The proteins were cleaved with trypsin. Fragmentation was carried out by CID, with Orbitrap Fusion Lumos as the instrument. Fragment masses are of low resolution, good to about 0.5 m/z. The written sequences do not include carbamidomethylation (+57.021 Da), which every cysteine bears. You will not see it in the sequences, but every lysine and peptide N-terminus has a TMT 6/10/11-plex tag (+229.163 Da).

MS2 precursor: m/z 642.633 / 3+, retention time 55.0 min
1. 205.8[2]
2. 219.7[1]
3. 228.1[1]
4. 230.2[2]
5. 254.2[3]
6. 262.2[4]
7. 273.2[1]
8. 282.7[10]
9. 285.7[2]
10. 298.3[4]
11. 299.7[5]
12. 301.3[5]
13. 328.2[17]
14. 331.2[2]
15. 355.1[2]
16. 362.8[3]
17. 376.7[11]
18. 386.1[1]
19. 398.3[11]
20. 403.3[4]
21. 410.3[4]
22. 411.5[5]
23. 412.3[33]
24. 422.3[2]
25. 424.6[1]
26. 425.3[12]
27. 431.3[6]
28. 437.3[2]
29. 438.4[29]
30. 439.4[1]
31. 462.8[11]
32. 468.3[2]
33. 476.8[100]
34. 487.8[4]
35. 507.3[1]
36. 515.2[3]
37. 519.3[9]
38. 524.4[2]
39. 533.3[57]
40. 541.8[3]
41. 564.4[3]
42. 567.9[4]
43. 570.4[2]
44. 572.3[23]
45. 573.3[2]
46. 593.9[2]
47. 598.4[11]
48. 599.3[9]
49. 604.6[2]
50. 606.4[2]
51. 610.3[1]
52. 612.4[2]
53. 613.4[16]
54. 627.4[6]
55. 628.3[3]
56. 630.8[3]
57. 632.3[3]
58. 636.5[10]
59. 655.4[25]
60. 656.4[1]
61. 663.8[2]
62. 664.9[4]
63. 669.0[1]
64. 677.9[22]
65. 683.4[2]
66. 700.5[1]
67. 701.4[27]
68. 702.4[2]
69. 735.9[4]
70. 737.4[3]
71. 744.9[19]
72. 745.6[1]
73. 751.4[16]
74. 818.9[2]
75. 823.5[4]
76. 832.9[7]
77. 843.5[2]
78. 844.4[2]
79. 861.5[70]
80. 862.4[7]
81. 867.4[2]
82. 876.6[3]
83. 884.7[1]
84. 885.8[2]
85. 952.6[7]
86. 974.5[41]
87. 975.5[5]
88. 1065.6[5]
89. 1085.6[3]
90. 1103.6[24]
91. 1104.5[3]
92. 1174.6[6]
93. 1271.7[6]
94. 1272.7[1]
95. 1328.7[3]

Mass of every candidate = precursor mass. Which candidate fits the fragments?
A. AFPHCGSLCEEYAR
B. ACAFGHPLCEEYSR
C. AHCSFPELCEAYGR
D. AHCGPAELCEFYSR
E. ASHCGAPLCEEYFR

Select D (AHCGPAELCEFYSR).

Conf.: very high
Marked peaks: 476.8: b7(2+), 861.5: y6, 533.3: b8(2+), 974.5: y7, 412.3: b6(2+), 438.4: b2, 701.4: y5, 655.4: b4, 1103.6: y8, 572.3: y4, 677.9: b10(2+), 744.9: y12(2+), 328.2: b4(2+), 751.4: b11(2+), 613.4: b9(2+), 425.3: y3, 598.4: b3, 376.7: b5(2+), 636.5: y10(2+), 952.6: b7, 832.9: b12(2+), 862.4: y6 iso1, 1271.7: y10, 431.3: y6(2+), 1174.6: y9, 1065.6: b8, 301.3: b1, 975.5: y7 iso1, 262.2: y2, 410.3: a2, 664.9: y11(2+), 487.8: y7(2+), 823.5: b6, 1104.5: y8 iso1, 876.6: b13(2+), 1085.6: y8-H2O, 1328.7: y11, 702.4: y5 iso1, 524.4: b8-H2O(2+), 867.4: b13-H2O(2+), 573.3: y4 iso1, 1272.7: y10 iso1, 656.4: b4 iso1, 439.4: b2 iso1